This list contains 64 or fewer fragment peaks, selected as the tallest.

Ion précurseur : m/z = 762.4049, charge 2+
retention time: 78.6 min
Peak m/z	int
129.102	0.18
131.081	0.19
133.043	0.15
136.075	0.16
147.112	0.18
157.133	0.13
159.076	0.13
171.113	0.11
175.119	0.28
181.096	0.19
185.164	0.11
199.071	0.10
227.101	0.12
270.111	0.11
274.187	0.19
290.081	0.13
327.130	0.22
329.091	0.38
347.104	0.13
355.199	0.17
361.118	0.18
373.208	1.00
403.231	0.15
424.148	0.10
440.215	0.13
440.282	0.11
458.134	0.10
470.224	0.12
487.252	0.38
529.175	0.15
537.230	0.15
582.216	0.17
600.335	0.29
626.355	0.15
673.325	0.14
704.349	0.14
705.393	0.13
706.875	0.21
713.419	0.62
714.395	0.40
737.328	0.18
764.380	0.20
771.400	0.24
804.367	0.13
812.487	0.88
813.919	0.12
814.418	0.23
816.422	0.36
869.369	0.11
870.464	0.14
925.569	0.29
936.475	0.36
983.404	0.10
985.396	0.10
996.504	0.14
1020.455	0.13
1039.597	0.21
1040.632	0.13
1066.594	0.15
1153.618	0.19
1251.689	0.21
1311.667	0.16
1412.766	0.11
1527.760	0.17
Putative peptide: SAGGPDNLVLLNPEK
Match probability: 99%
Precursor error: -2.5 ppm; Share of listed intensity explained: 40%; Cleavages seen: 9 of 14; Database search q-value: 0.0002; From protein: Alpha-adducin (ADD1, P35611); Protein's organism: Homo sapiens; Termini: one end was not made by the enzyme; Stretches of unproven order: S1-A2, P5-N7, P13-E14
Peak identities: {"373.208": "y3", "812.487": "y7", "713.419": "y6", "487.252": "y4", "925.569": "y8", "600.335": "y5", "327.130": "internal PDN", "1251.689": "y11", "131.081": "a2", "129.102": "y1-H2O", "147.112": "y1", "582.216": "b7-NH3", "355.199": "y3-H2O", "626.355": "y11++", "159.076": "b2", "440.215": "internal PDNL", "470.224": "y4-NH3"}

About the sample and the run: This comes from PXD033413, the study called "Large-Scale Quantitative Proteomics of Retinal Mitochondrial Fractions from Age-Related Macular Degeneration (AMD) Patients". The biological source of the sample is Homo sapiens. The sample: material: retinal pigment epithelium, organelle-enriched fraction; clinical group: early AMD (Minnesota Grading System stage 2). Proteins were digested with trypsin. Acquired on Orbitrap Fusion Lumos.